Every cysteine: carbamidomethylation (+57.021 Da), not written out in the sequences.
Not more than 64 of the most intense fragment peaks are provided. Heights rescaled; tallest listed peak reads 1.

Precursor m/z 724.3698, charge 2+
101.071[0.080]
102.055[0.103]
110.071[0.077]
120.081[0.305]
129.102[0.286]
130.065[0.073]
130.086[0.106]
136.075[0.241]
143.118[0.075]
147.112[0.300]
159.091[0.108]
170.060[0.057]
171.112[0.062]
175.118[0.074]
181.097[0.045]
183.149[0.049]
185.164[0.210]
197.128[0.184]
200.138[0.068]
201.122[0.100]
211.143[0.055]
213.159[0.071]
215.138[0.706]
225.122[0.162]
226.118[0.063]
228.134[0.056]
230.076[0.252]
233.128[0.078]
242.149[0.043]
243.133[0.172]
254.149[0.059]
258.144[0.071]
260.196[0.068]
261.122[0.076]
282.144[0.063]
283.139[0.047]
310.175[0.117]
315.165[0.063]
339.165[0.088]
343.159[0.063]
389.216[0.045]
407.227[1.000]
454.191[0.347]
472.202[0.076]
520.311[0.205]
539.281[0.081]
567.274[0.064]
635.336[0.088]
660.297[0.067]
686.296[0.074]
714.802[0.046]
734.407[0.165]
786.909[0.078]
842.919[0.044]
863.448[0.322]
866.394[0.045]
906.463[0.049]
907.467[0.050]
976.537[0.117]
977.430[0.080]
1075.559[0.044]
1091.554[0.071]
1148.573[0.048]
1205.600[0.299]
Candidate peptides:
- ELGGDIEVDIPYK (confident)
Elemental formula: C65H102N14O23; Precursor mass error: +0.6 ppm; Matched intensity: 70%; Bond coverage: 11 of 12; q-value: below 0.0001; From protein: Tryptophan--tRNA ligase, cytoplasmic (LOC116294334, A0A6P8HN31); Residues: 352-364; Precursor neutral mass: 1446.725 Da; Order taken from the database: E1-L2
Marked peaks: 102.055 = a1 | 129.102 = y1-H2O | 130.086 = y1-NH3 | 136.075 = Imm-Y | 143.118 = int LG-CO | 147.112 = y1 | 171.112 = int LG | 183.149 = int IP-CO | 211.143 = int IP | 215.138 = a2 | 225.122 = b2-H2O | 228.134 = int LGG | 230.076 = int GGD | 233.128 = int PY-CO | 243.133 = b2 | 261.122 = int PY | 282.144 = b3-H2O | 310.175 = y2 | 339.165 = b4-H2O | 343.159 = int LGGD | 389.216 = y3-H2O | 407.227 = y3 | 454.191 = b5-H2O | 472.202 = b5 | 520.311 = y4 | 567.274 = b6-H2O | 635.336 = y5 | 734.407 = y6 | 863.448 = y7 | 976.537 = y8 | 1091.554 = y9 | 1148.573 = y10 | 1205.600 = y11

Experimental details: Organism(s): Actinia fragacea. The sample: material: nematocysts; extract: SDT buffer protein extract, trypsin digest. Proteins were digested with trypsin. Instrument for these spectra: Q Exactive HF.